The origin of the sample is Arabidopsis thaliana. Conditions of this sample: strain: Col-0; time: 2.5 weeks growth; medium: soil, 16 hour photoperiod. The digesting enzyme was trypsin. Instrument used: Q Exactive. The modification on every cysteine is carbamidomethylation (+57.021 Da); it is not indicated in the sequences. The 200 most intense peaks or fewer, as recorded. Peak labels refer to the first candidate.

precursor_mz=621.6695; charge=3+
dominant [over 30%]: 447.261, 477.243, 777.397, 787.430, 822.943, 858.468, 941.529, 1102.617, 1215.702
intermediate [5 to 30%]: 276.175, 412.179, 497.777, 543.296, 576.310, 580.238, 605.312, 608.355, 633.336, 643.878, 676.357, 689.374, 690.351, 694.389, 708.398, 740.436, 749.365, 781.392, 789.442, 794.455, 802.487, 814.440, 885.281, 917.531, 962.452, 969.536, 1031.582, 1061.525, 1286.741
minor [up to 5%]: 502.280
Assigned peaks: 605.31 y5 | 676.36 y6 | 789.44 y7 | 917.53 y8 | 1031.58 y9 | 1102.62 y10 | 1215.70 y11 | 608.36 y11(2+) | 1286.74 y12 | 643.88 y12(2+) | 708.40 y13(2+) | 787.43 y15(2+) | 822.94 y16(2+) | 858.47 y17(2+) | 543.30 y10-17(2+) | 814.44 y16-17(2+)
Shortlist:
* FAAGTEAIANKLAELSEK, 99%
Theoretical neutral mass: 1861.9785 Da | Error: +4.4 ppm | Bonds covered: 12 of 17 | Taxon: Arabidopsis thaliana | Neutral mass: 1861.987 Da